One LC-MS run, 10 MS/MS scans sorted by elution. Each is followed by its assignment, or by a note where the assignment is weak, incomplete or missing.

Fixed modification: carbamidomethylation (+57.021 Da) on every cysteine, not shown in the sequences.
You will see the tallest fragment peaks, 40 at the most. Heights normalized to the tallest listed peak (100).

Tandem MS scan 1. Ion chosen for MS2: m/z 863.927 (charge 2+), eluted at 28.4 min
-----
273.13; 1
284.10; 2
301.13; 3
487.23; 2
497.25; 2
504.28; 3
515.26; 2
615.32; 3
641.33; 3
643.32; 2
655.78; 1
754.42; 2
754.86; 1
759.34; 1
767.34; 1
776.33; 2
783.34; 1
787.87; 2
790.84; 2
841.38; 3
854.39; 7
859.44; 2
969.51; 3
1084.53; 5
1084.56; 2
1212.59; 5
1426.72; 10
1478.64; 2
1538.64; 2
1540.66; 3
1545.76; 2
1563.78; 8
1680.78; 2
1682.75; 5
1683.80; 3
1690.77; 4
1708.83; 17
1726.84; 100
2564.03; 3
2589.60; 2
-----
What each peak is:
| m/z | ion |
|---|---|
| 504.28 | y4 |
| 641.33 | y5 +H |
| 754.42 | y6 +L |
| 969.51 | y8 +SQ |
| 1084.53 | y9 +D |
| 1212.59 | y10 +Q |
| 1426.72 | y12 +TL |
| 1563.78 | y13 +H |
| 301.13 | b2 +YH |
| 515.26 | b4 +TL |
| 643.32 | b5 +Q |
| 1545.76 | y13-H2O |
| 497.25 | b4-H2O |
| 273.13 | a2 |
| 615.32 | a5 |
| 1726.84 | precursor |
What it could be:
- YHTLQDSQLHDTLR | 99%
Explained intensity: 68%

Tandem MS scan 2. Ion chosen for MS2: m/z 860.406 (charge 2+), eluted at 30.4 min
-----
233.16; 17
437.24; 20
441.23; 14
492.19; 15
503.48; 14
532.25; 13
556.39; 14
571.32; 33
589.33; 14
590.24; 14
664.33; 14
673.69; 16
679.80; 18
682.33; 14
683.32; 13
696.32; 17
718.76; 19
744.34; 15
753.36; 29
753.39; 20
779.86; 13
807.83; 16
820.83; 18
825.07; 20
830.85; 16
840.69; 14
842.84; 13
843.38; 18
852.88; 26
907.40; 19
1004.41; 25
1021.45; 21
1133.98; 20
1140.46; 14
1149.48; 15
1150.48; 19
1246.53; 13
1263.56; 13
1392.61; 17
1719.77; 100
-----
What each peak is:
| m/z | ion |
|---|---|
| 907.40 | y8 |
| 1021.45 | y9 +N |
| 1150.48 | y10 +E |
| 1263.56 | y11 +I |
| 696.32 | y12^2 +Q |
| 1004.41 | y9-NH3 |
| 1246.53 | y11-NH3 |
| 744.34 | y13-NH3^2 |
| 779.86 | y14-NH3^2 |
What it could be:
- SGALQIENTEETDQGK | 90%
Explained intensity: 20%

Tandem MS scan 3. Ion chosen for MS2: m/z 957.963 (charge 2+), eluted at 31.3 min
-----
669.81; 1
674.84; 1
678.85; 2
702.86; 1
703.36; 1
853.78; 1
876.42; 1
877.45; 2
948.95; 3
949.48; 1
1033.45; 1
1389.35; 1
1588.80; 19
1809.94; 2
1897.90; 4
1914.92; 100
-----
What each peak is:
| m/z | ion |
|---|---|
| 702.86 | y11^2 |
| 1588.80 | y13 +PS |
| 876.42 | y14^2 +Y |
| 948.95 | precursor-H2O^2 |
| 1914.92 | precursor |
| 703.36 | y11^2 iso1 |
What it could be:
- YYPSGYHYIRPFHSK | 60%
- something else | 40%

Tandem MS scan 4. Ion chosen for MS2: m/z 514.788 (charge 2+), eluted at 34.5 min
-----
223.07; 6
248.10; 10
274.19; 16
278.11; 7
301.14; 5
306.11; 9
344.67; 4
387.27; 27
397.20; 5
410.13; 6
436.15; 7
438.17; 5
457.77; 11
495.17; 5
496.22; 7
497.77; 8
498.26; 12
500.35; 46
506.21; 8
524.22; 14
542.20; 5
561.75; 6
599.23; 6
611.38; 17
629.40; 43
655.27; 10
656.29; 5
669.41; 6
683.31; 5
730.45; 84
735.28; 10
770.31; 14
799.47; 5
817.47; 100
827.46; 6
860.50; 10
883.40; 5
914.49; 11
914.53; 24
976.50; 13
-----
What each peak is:
| m/z | ion |
|---|---|
| 274.19 | y2 +VR |
| 387.27 | y3 +L |
| 500.35 | y4 +L |
| 629.40 | y5 +E |
| 730.45 | y6 +T |
| 817.47 | y7 +S |
| 914.53 | y8 +P |
| 457.77 | y8^2 |
| 611.38 | y5-H2O |
| 799.47 | y7-H2O |
What it could be:
- NPSTELLVR | 99%
Explained intensity: 62%

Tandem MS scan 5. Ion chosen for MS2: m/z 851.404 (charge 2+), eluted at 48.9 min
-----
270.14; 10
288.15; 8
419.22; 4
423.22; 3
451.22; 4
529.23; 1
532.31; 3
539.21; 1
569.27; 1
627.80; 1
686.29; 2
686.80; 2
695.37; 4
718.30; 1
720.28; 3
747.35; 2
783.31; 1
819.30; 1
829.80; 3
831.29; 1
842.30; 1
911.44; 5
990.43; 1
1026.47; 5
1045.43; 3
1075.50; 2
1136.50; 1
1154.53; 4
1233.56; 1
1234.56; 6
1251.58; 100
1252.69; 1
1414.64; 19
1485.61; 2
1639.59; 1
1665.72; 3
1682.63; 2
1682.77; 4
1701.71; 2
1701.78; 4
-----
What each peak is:
| m/z | ion |
|---|---|
| 419.22 | y4 |
| 532.31 | y5 +L |
| 695.37 | y6 +Y |
| 911.44 | y8 +SE |
| 1026.47 | y9 +D |
| 1154.53 | y10 +Q |
| 1251.58 | y11 +P |
| 1414.64 | y12 +Y |
| 288.15 | b3 +SSL |
| 451.22 | b4 +Y |
| 1233.56 | y11-H2O |
| 1234.56 | y11-NH3 |
| 270.14 | b3-H2O |
| 423.22 | a4 |
| 1701.78 | precursor |
| 720.28 | int(PQDSEY) |
What it could be:
- SSLYPQDSEYLTGNK | 99%
Explained intensity: 81%

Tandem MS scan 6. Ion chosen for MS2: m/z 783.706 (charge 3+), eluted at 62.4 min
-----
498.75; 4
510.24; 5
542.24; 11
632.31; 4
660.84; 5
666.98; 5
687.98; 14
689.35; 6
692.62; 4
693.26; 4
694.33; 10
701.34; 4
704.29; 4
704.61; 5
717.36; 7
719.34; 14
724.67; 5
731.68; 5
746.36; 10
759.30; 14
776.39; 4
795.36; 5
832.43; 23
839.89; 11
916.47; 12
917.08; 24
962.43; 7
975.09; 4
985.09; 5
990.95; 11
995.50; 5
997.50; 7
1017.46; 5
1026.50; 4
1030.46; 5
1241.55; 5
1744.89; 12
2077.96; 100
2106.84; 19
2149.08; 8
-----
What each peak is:
| m/z | ion |
|---|---|
| 632.31 | y5 |
| 719.34 | y6 +S |
| 832.43 | y7 +I |
| 995.50 | y8 +Y |
| 746.36 | y13^2 |
| 962.43 | y17^2 |
| 990.95 | y18^2 +G |
| 2077.96 | y19 +P |
| 1030.46 | b11 |
| 1241.55 | b13 +PN |
| 701.34 | y6-H2O |
| 795.36 | y14-NH3^2 |
What it could be:
- ASLPGM[Oxidation]VADDGPNLYISNAYHK | 90%
Explained intensity: 47%

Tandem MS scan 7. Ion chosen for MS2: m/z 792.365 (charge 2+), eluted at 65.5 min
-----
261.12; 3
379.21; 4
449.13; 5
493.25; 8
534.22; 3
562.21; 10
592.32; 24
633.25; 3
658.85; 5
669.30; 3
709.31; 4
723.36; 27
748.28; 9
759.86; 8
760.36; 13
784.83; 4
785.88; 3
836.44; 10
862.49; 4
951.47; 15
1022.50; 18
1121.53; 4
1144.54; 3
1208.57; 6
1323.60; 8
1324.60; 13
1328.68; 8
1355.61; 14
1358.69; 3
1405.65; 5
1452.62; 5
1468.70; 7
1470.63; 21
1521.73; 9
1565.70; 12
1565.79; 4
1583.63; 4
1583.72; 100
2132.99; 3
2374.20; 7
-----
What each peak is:
| m/z | ion |
|---|---|
| 379.21 | y3 +FGR |
| 493.25 | y4 +N |
| 592.32 | y5 +V |
| 723.36 | y6 +M |
| 836.44 | y7 +I |
| 951.47 | y8 +D |
| 1022.50 | y9 +A |
| 1208.57 | y11 +GE |
| 1323.60 | y12 +D |
| 1470.63 | y13 +M[Oxidation] |
| 261.12 | b2 +IM[Oxidation] |
| 562.21 | b5 +DGE |
| 633.25 | b6 +A |
| 748.28 | b7 +D |
| 1452.62 | y13-H2O |
| 534.22 | a5 |
| 760.36 | precursor-CH4SO^2 |
| 1583.72 | precursor |
| 449.13 | int(M[Oxidation]DGE) |
What it could be:
- IM[Oxidation]DGEADIMVNFGR | 99%
Explained intensity: 70%

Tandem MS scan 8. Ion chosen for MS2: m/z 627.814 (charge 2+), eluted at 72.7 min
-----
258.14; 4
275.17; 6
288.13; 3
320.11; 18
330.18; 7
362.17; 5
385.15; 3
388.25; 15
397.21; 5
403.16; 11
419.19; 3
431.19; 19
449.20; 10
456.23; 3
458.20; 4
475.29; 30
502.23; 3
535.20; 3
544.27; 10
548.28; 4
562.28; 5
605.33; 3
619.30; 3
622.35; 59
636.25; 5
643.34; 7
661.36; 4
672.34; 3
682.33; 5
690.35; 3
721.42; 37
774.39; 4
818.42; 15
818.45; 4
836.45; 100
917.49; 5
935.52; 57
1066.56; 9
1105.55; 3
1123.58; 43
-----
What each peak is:
| m/z | ion |
|---|---|
| 275.17 | y2 +QK |
| 388.25 | y3 +L |
| 475.29 | y4 +S |
| 622.35 | y5 +F |
| 721.42 | y6 +V |
| 836.45 | y7 +D |
| 935.52 | y8 +V |
| 1066.56 | y9 +M |
| 1123.58 | y10 +G |
| 320.11 | b3 +MGM |
| 258.14 | y2-NH3 |
| 605.33 | y5-NH3 |
| 619.30 | precursor-NH3^2 |
| 288.13 | int(GMV) |
| 403.16 | int(GMVD) |
| 449.20 | int(DVFS) |
What it could be:
- MGMVDVFSLQK | 99%
Explained intensity: 75%

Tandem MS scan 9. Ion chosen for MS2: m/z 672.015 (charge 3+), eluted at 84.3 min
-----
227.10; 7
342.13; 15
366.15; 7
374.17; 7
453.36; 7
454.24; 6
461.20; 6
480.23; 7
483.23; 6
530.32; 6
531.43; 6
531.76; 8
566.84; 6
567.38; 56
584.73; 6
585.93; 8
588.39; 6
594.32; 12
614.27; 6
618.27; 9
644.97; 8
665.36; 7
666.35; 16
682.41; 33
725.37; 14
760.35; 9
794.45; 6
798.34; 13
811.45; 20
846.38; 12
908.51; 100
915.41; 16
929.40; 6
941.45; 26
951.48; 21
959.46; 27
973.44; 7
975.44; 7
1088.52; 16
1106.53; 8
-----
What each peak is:
| m/z | ion |
|---|---|
| 567.38 | y5 |
| 682.41 | y6 +D |
| 811.45 | y7 +E |
| 908.51 | y8 +P |
| 594.32 | b5 |
| 725.37 | b6 +M |
| 959.46 | b8 +FS |
| 480.23 | b8^2 |
| 1106.53 | b9 +F |
| 941.45 | b8-H2O |
| 1088.52 | b9-H2O |
| 366.15 | int(MFS) |
| 374.17 | int(FPE) |
| 461.20 | int(SFPE) |
What it could be:
- ITEIHMFSFPEDPILPK | 90%
Explained intensity: 60%

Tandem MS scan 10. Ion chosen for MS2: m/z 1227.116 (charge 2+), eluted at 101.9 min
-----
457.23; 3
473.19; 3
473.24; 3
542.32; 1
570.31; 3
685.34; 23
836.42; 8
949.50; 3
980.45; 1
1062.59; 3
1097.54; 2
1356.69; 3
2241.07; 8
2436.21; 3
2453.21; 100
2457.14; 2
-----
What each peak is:
| m/z | ion |
|---|---|
| 473.24 | y3 +YYK |
| 836.42 | y6 +SYI |
| 949.50 | y7 +I |
| 1062.59 | y8 +L |
| 1356.69 | y10 +MY |
| 2241.07 | y18 |
| 457.23 | b4 |
| 570.31 | b5 +L |
| 685.34 | b6 +D |
| 1097.54 | b10 |
| 980.45 | b9-H2O |
| 542.32 | a5 |
| 2453.21 | precursor |
| 473.19 | int(EDLD) |
What it could be:
- LVEDLDPDTVMYLISYIYYK | 90%
Explained intensity: 97%

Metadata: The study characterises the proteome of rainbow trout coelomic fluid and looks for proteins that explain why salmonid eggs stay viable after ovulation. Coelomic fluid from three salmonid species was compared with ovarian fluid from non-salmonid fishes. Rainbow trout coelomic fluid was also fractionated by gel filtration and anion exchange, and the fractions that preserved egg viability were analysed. enzyme=trypsin. MS instrument: timsTOF Pro.